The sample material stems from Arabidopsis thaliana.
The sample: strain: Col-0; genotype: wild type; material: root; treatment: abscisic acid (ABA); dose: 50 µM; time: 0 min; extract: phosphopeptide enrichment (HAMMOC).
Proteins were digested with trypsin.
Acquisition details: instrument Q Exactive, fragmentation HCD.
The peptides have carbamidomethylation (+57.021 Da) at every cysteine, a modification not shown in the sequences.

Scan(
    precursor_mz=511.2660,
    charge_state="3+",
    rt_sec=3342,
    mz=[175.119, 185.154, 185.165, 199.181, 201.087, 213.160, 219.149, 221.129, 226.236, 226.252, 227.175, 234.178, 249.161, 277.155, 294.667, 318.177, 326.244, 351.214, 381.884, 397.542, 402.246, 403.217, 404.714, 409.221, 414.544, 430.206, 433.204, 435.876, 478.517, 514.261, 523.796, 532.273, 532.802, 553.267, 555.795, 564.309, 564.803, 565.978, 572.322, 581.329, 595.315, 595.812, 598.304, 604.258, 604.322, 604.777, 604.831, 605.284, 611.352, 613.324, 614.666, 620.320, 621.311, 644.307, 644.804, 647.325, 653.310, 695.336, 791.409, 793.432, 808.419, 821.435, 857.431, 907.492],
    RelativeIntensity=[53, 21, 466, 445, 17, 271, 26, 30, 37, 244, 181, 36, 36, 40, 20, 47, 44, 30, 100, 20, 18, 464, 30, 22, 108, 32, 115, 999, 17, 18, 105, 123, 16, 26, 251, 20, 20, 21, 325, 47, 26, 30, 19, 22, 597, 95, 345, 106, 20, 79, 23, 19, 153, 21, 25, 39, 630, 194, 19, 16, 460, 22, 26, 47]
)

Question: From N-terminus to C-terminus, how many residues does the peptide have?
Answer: 13 residues in total.

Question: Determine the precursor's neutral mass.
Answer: 1530.776 Da, obtained as 3 × (m/z − 1.00728).

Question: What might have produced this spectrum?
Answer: LLPPRPAS(+79.97)AM(+15.99)NLR
Estimated probability: 99%

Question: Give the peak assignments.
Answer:
mz,ion
435.876,y11+++
653.310,y11++
604.322,y11-H3PO4++
199.181,a2+
555.795,y10-H3PO4++
227.175,b2+
621.311,y11-CH4SO++
175.119,y1+
351.214,int. PPR
857.431,y8-H3PO4+
644.804,y11-H2O++ isotope
644.307,y11-H2O++
620.320,y5+
402.246,y3+